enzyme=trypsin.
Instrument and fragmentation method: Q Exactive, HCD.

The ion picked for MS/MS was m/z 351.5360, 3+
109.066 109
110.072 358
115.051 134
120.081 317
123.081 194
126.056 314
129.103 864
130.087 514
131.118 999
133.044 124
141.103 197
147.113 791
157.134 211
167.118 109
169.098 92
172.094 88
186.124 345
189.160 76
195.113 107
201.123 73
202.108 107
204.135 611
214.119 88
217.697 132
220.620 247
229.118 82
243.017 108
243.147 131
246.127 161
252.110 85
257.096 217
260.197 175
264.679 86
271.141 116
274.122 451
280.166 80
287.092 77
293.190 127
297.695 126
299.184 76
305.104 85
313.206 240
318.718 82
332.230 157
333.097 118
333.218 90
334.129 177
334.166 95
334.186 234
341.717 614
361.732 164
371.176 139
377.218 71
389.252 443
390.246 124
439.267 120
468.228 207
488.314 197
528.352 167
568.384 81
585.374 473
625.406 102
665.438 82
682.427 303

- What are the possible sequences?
  LC(+57.02)PPPVK(+114.04)K, near certain, 99%

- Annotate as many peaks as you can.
  y1-H2O 129.103
y1-NH3 130.087
Imm-C(cam) 133.044
y1 147.113
a2 246.127
b2 274.122
y4²⁺ 293.190
y5²⁺ 341.717
b3 371.176
y2 389.252
y6²⁺ 390.246
internal-PVK(+114.04) 439.267
b4 468.228
y4 585.374
y5 682.427

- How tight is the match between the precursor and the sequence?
  The computed m/z is 351.5356; the error is therefore +1.3 ppm.

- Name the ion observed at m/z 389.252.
  Identity of m/z 389.252: y2 - the last 2 residues (KK), charge 1+.

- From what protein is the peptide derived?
  Ras-related C3 botulinum toxin substrate 1 (RAC1, P63000), residues 177 to 184 (other genes whose proteins hold it: 1).